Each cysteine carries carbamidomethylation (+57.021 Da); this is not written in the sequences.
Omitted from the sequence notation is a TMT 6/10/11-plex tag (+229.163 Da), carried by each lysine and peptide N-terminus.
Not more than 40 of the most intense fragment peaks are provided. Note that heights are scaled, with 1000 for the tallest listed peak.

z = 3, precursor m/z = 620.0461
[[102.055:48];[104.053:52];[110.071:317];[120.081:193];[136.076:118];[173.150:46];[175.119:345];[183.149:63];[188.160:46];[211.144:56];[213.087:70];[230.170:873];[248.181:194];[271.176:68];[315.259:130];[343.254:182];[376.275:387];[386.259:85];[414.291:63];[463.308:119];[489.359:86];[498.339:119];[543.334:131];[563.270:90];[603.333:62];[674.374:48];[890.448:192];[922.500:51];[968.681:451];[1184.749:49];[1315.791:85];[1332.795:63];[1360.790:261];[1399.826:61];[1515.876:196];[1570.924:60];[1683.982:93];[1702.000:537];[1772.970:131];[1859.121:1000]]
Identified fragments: 102.055 [imm. E] | 104.053 [imm. M] | 175.119 [y1+] | 230.170 [cleaved tag] | 271.176 [y2-NH3+] | 315.259 [a1+] | 343.254 [b1+] | 414.291 [b2+] | 498.339 [y4+] | 543.334 [b3+] | 674.374 [b4+] | 890.448 [b6+] | 968.681 [y6+] | 1184.749 [y8+] | 1315.791 [y9+] | 1332.795 [a8+] | 1360.790 [b8+] | 1515.876 [y11+] | 1570.924 [b10+]
Ranked matches:
- IAEMTDIKPILR	0.99
Formula: C78[13C]8H150N18[15N]2O22S | Theoretical neutral mass: 1857.1163 Da | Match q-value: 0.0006 | From protein: Presequence protease, mitochondrial (PITRM1, Q5JRX3) | Taxon: Homo sapiens | Neutral mass: 1857.116 Da

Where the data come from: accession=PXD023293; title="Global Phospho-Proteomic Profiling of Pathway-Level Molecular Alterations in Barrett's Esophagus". Taxon: Homo sapiens. Experimental condition: material: esophageal biopsy; multiplexed: Barrett's esophagus, paired adjacent normal and non-Barrett's control biopsies. The protein sample was treated with trypsin for digestion. Analysis was carried out on Q Exactive HF-X. Where isotope peaks gave a fragment's charge, it was converted to its singly charged m/z.